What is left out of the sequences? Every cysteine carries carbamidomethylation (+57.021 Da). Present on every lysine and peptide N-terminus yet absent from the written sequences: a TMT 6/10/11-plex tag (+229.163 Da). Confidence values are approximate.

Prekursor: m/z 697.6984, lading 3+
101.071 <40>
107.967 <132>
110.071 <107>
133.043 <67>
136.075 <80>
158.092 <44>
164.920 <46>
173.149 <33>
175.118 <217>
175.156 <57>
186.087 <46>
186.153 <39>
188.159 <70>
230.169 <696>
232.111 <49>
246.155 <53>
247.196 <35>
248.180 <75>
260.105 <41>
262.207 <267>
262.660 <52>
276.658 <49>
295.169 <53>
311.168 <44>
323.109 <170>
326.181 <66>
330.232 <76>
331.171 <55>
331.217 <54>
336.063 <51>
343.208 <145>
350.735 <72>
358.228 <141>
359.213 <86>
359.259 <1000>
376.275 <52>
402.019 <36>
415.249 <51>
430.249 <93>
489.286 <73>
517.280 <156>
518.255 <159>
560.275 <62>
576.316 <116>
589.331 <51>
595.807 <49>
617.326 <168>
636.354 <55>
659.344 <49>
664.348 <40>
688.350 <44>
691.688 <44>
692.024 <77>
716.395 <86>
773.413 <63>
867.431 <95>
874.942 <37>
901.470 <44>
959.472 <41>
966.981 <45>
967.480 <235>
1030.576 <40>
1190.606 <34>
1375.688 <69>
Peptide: QCVVGQCGGSEKPAR (99%)
Formula: C80[13C]8H149N25[15N]2O27S2 | Calculated monoisotopic mass: 2090.0767 Da | Precursor error: -1.6 ppm | Intensity explained: 41% | Bond coverage: 11 of 14 | Species: Mus musculus | Order not fixed by the main ion series: G8-E11
Fragment ions:
230.169  cleaved tag
175.118  y1
617.326  b3
518.255  b2
343.208  y3
358.228  b1
867.431  y14(2+)
716.395  b4
692.024  precursor-NH3(3+)
330.232  a1
350.735  y4(2+)
1375.688  y11
133.043  Imm-C(cam)
326.181  y3-NH3
773.413  b5
246.155  y2
589.331  a3
595.807  y9(2+)
158.092  y1-NH3
901.470  b6
688.350  y11(2+)
691.688  precursor-H2O(3+)
101.071  Imm-Q
1030.576  y8
874.942  b12(2+)
1190.606  y9

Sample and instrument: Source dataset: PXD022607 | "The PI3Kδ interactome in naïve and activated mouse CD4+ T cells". The origin of the sample is Mus musculus. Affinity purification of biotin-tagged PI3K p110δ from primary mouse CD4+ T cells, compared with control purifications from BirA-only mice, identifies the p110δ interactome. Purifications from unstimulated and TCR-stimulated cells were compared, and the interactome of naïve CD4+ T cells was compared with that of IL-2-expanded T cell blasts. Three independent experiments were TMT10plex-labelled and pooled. Experimental condition: material: CD4+ T cell blasts; extract: streptavidin affinity purification; mixed: p110δ-AviTag vs control pull-down, unstimulated vs TCR-stimulated. Cleavage enzyme: trypsin. Data were collected with HCD fragmentation on Q Exactive Plus.